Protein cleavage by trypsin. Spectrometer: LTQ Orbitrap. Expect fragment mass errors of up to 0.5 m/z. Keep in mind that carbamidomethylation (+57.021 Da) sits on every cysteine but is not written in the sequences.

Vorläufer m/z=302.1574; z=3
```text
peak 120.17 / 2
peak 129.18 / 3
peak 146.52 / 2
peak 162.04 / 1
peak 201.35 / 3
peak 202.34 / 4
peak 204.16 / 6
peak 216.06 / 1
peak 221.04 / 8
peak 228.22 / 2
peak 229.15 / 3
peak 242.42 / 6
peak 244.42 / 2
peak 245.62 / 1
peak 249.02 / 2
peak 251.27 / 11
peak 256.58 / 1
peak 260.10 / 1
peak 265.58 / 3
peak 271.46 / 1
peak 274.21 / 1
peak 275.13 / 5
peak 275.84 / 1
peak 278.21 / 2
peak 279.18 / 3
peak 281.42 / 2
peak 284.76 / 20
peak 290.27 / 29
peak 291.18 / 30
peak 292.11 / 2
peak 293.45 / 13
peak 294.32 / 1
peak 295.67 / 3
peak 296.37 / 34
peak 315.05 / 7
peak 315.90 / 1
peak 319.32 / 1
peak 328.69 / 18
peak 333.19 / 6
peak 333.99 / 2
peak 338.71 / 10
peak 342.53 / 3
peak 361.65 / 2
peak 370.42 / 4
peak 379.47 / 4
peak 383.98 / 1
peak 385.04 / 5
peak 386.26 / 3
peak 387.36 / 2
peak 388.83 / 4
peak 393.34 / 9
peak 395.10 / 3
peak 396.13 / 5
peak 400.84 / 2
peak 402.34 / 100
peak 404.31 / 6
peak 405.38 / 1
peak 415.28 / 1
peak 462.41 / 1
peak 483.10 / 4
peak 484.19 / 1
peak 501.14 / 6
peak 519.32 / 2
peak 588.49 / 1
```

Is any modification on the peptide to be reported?
No, nothing to report.

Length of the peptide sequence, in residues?
Number of residues: 8.

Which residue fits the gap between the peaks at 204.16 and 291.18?
A gap of 87.02 fits serine (S), residue mass 87.03.

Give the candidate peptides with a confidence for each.
TFHDLSGK
Est. probability: 99%

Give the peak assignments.
120.17  imm F
204.16  y2
251.27  b4²⁺ or y5-H2O²⁺
291.18  y3
296.37  prec-H2O³⁺
328.69  y6²⁺
393.34  y7-H2O²⁺
402.34  y7²⁺
404.31  y4
405.38  y4 iso1
501.14  b4

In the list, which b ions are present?
b4.

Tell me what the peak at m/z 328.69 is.
The ion y6²⁺ accounts for m/z 328.69: the last 6 residues (HDLSGK), charge 2+.

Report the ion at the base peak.
The ion y7²⁺ accounts for m/z 402.34: the last 7 residues (FHDLSGK), charge 2+.